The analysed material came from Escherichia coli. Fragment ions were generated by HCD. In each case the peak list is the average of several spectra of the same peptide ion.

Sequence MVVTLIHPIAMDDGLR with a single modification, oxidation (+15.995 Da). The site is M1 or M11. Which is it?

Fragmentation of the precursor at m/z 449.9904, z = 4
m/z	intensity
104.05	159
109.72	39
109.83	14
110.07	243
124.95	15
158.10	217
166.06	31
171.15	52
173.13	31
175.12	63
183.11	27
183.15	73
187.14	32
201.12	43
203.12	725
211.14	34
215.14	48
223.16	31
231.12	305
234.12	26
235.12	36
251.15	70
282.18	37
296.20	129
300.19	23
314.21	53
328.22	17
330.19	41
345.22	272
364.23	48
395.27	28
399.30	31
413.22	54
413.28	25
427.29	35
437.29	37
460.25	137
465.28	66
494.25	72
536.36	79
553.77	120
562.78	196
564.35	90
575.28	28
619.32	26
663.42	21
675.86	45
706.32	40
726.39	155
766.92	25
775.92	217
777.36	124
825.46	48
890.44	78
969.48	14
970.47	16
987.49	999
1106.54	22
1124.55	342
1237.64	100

M(ox)VVTLIHPIAMDDGLR, with M1 as the site. A fit to y14++ at 775.92, y9 at 987.49 and y10 at 1124.55 is obtained with M1 and not with M11.

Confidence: 0.99
Annotation: 987.49 -> y9 | 1124.55 -> y10 | 345.22 -> y3 | 110.07 -> imm H | 775.92 -> y14++ | 562.78 -> y10++ | 104.05 -> imm M | 726.39 -> y13++ | 460.25 -> y4 | 296.20 -> internal VTL-H2O | 777.36 -> y7 | 553.77 -> y10-H2O++ | 1237.64 -> y11 | 890.44 -> y8 | 183.15 -> internal PI-CO | 494.25 -> y9++ | 251.15 -> internal IH | 465.28 -> internal TLIH | 175.12 -> y1 | 413.22 -> internal PIAM | 314.21 -> internal VTL | 825.46 -> y15++ | 215.14 -> internal TL | 364.23 -> internal LIH | 675.86 -> y12++ | 201.12 -> internal VT | 706.32 -> y6 | 282.18 -> b3-CH4SO | 235.12 -> internal HP | 427.29 -> internal VTLI | 211.14 -> internal PI | 187.14 -> internal TL-CO | 173.13 -> internal VT-CO | 223.16 -> internal IH-CO | 575.28 -> y5 | 183.11 -> b2-CH4SO | 619.32 -> y11++ | 413.28 -> internal VVTL | 766.92 -> y14-H2O++ | 300.19 -> internal VVT | 1106.54 -> y10-H2O | 328.22 -> internal TLI | 970.47 -> y9-NH3 | 969.48 -> y9-H2O